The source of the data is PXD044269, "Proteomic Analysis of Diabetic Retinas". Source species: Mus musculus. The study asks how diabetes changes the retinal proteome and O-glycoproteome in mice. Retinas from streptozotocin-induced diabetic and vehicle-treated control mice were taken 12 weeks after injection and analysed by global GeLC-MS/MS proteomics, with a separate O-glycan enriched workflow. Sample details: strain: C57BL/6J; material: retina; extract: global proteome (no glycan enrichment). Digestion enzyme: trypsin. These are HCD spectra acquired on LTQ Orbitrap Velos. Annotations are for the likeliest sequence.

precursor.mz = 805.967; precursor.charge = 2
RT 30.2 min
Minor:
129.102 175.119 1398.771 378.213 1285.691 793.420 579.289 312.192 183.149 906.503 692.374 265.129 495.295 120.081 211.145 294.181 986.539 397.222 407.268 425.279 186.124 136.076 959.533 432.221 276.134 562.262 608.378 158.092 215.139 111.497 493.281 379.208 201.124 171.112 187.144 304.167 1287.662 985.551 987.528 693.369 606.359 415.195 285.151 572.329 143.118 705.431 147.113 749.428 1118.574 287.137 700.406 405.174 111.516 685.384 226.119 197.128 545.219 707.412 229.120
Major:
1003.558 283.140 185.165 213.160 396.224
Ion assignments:
ion	m/z
y1 +R	175.12
y3 +QE	432.22
y4 +F	579.29
y5 +I	692.37
y6 +T	793.42
y7 +I	906.50
y8 +P	1003.56
y11 +N(-nh3)GK	1285.69
y12 +I	1398.77
y13++ +V	749.43
b2 +LV	213.16
b6	608.38
b7 +P	705.43
y1-NH3	158.09
y2-NH3	287.14
y3-NH3	415.20
y4-NH3	562.26
y8-H2O	985.55
y8-NH3	986.54
y8-H2O++	493.28
a2	185.17
int PI-CO	183.15
int GK	186.12
int IT-CO	187.14
int IT-H2O	197.13
int PI	211.15
int IT	215.14
int FQ	276.13
int N(-nh3)GK	283.14
int PIT-H2O	294.18
int PIT	312.19
int IN(-nh3)GK	396.22
int PITI	425.28
int PITIFQ	700.41
imm F	120.08
Likeliest peptide: LVIN(-nh3)GKPITIFQER
Chance of being right: 70%
Neutral mass: 1609.919 Da